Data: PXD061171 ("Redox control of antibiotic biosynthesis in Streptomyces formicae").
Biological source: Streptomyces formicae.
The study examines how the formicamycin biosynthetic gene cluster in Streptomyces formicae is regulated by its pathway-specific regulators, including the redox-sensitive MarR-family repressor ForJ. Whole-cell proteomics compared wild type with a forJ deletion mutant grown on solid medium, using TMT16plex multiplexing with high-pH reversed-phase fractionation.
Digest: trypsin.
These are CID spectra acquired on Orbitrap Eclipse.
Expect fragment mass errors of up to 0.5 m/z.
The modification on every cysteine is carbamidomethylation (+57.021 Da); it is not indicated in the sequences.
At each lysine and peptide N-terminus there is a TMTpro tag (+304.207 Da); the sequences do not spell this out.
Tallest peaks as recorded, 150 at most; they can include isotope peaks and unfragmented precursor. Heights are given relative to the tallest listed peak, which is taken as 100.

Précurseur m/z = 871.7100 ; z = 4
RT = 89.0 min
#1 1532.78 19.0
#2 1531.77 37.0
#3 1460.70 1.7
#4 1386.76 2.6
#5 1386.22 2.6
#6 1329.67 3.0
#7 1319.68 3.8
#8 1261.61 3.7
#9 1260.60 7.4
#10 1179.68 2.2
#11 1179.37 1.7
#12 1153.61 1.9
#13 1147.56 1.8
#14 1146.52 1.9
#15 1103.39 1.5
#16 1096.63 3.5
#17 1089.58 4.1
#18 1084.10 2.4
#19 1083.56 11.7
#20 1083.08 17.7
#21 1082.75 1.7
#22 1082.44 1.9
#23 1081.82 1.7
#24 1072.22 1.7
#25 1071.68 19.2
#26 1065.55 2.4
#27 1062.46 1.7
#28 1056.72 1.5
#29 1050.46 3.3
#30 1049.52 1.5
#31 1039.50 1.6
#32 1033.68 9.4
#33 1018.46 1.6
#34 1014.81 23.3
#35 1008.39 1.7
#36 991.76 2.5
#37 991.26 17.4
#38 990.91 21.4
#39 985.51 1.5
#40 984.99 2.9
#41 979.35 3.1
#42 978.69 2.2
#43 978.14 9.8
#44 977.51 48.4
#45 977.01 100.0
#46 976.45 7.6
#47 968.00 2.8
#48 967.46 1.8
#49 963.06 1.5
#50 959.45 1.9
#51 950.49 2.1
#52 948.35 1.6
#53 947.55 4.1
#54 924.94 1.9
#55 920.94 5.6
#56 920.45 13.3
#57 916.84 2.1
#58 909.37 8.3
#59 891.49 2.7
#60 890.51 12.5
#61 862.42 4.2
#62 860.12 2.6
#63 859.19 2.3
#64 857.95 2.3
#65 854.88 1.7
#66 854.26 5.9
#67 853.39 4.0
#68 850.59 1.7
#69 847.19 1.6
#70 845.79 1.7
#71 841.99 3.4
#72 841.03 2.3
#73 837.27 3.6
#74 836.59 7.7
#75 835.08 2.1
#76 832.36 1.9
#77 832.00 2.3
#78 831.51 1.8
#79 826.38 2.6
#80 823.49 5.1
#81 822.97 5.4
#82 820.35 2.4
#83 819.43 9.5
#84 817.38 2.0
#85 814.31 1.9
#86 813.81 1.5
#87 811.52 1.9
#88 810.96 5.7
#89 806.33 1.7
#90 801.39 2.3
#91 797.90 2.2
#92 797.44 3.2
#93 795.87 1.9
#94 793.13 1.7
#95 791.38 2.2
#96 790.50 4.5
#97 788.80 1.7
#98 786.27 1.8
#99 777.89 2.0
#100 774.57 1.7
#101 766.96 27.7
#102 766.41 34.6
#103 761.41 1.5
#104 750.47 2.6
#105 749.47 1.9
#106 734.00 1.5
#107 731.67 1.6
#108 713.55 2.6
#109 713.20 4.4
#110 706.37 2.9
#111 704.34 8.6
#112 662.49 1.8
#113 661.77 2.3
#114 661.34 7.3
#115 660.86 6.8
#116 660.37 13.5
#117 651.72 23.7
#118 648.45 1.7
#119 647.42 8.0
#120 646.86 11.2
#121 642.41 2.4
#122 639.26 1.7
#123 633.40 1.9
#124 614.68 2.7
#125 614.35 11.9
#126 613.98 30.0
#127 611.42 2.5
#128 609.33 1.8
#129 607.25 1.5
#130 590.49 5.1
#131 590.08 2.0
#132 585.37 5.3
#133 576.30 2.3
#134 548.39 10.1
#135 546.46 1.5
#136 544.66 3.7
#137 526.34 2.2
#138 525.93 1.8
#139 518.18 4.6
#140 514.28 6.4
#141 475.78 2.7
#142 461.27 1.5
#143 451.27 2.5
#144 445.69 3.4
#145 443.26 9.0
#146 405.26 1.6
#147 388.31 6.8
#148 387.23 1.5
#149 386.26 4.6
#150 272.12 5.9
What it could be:
#1 AEAAGWCEIDKIPDPPAEVLQAAGNPR [secure, 99%]
Elemental formula: C141[13C]14H245N37[15N]4O47S; Calculated monoisotopic mass: 3482.8113 Da; Precursor error: -0.1 ppm; Protein: Uncharacterized protein (KY5_4650c, A0A291QDM6); Organism: Streptomyces formicae; Observed mass: 3482.811 Da
Fragment matches:
272.12: y2
386.26: y3
443.26: y4
514.28: y5
585.37: y6
826.38: y8
1319.68: y13
660.37: y13++
1531.77: y15
766.41: y15++
822.97: y16++
1096.63: y18++
576.30: b3
647.42: b4
704.34: b5
890.51: b6
1050.46: b7
1179.68: b8
646.86: b9++
920.45: b11++
977.01: b12++
1083.08: b14++
1329.67: b19++
1386.22: b20++
548.39: a3
387.23: y3 iso1
648.45: b4 iso1
891.49: b6 iso1
1532.78: y15 iso1